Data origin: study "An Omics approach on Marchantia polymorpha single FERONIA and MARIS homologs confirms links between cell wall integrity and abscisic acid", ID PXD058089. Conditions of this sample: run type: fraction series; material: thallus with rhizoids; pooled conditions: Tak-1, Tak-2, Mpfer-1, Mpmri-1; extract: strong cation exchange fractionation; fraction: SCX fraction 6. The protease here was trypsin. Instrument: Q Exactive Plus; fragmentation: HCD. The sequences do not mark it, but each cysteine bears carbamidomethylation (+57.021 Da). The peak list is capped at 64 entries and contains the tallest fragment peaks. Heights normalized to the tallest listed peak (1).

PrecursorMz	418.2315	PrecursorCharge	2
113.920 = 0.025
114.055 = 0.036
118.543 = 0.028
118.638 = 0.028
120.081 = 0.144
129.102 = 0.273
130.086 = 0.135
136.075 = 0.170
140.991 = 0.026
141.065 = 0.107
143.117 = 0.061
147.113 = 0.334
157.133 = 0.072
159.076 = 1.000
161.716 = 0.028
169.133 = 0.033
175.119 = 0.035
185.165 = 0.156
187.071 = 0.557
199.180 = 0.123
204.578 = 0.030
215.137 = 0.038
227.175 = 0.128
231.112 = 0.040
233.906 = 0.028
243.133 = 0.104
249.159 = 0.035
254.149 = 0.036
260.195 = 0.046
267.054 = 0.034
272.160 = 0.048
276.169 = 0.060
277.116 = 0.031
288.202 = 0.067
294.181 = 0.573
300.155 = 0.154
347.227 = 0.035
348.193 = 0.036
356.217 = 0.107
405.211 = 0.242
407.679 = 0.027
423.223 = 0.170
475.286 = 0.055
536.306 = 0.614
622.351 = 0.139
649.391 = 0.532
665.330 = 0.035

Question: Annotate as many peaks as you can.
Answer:
| m/z | ion |
|---|---|
| 147.113 | y1 +K |
| 294.181 | y2 +F |
| 423.223 | y3 +E |
| 536.306 | y4 +L |
| 649.391 | y5 +L |
| 187.071 | b2 +DA |
| 300.155 | b3 +L |
| 129.102 | y1-H2O |
| 130.086 | y1-NH3 |
| 276.169 | y2-H2O |
| 405.211 | y3-H2O |
| 159.076 | a2 |
| 272.160 | a3 |
| 199.180 | internal LL-CO |
| 215.137 | internal LE-CO |
| 227.175 | internal LL |
| 243.133 | internal LE |
| 277.116 | internal EF |
| 356.217 | internal LLE |
| 120.081 | imm(F) |

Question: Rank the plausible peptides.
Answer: DALLEFK
Match confidence: 0.98

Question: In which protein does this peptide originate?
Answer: Leucine-rich repeat-containing N-terminal plant-type domain-containing protein (AXG93_3776s1040, A0A176VWY2), residues 30 to 36; number of other genes with the same peptide: 1.

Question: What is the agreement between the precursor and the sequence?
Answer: Referenced to the computed m/z of 418.2316, the error is -0.3 ppm.

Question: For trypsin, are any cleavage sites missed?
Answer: None were missed.

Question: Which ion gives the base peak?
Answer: The ion at m/z 159.076 is a2, corresponding to the first 2 residues (DA), charge 1+, minus CO.